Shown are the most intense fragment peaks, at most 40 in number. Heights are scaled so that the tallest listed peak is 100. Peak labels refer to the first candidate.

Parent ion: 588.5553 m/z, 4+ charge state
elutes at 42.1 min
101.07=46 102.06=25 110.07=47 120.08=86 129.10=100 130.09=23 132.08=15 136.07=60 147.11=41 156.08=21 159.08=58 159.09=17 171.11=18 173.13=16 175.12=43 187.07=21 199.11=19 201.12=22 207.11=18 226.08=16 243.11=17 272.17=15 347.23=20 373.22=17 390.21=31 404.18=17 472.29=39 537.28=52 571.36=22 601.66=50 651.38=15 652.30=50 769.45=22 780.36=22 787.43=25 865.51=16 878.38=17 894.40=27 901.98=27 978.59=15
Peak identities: 175.12: y1 +R | 272.17: y2 +P | 373.22: y3 +T | 472.29: y4 +V | 571.36: y5 +V | 787.43: y7 +SE | 901.98: y16++ | 601.66: y16+++ | 187.07: b2 +DA | 159.08: a2 | 101.07: immonium Q | 102.06: immonium E | 136.07: immonium Y
Match: DAQYAPGYDKVKDISEVVTPR, probability 90%
Mods: none | Formula: C104H163N27O35 | Calculated monoisotopic mass: 2350.1805 Da | Explained intensity: 37% | Backbone bonds with an ion: 8 of 20 | Protein: Complement factor B (CFB, P00751) | Taxon: Homo sapiens | Residues whose order the peaks leave open: D1-A2, Q3-A5, P6-I14, S15-E16

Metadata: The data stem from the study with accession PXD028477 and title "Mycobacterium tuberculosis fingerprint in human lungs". The study covers Homo sapiens and Mycobacterium tuberculosis H37Rv. Sample conditions: material: exhaled breath condensate; extract: total protein, trypsin digest. The digestion used trypsin. The data come from Q Exactive HF-X.